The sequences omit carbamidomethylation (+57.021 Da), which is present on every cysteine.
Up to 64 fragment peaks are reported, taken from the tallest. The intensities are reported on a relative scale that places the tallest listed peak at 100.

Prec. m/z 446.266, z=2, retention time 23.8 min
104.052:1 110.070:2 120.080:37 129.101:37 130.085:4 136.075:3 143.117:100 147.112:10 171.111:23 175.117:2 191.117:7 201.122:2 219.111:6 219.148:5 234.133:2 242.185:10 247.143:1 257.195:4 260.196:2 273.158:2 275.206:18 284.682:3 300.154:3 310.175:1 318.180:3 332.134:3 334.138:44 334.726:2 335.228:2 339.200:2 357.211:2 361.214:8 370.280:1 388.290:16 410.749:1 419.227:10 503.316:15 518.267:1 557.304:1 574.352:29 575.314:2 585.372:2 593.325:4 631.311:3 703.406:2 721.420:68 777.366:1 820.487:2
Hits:
- AVFADLKK (0.99)
Modifications: none
Molecular formula: C42H70N10O11
Explained intensity: 90%
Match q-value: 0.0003
Species: Flavobacterium johnsoniae
Order not shown by the fragments: none
Ion assignments:
| m/z | ion |
|---|---|
| 147.11 | y1 |
| 275.21 | y2 |
| 388.29 | y3 |
| 503.32 | y4 |
| 574.35 | y5 |
| 721.42 | y6 |
| 361.21 | y6 2+ |
| 820.49 | y7 |
| 410.75 | y7 2+ |
| 171.11 | b2 |
| 318.18 | b3 |
| 129.10 | y1-H2O |
| 130.09 | y1-NH3 |
| 257.20 | y2-H2O |
| 370.28 | y3-H2O |
| 703.41 | y6-H2O |
| 143.12 | a2 |
| 191.12 | FA-CO internal |
| 219.11 | FA internal |
| 219.15 | VF-CO internal |
| 242.19 | LK internal |
| 247.14 | VF internal |
| 300.15 | ADL internal |
| 334.14 | FAD internal |
| 357.21 | DLK internal |
| 120.08 | Imm-F |

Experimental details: The biological source of the sample is Flavobacterium johnsoniae UW101. Conditions of this sample: strain: UW101; material: soluble fraction; extract: SDS-PAGE gel bands, trypsin digest. The protease here was trypsin. The instrument in this experiment was Orbitrap Fusion Lumos.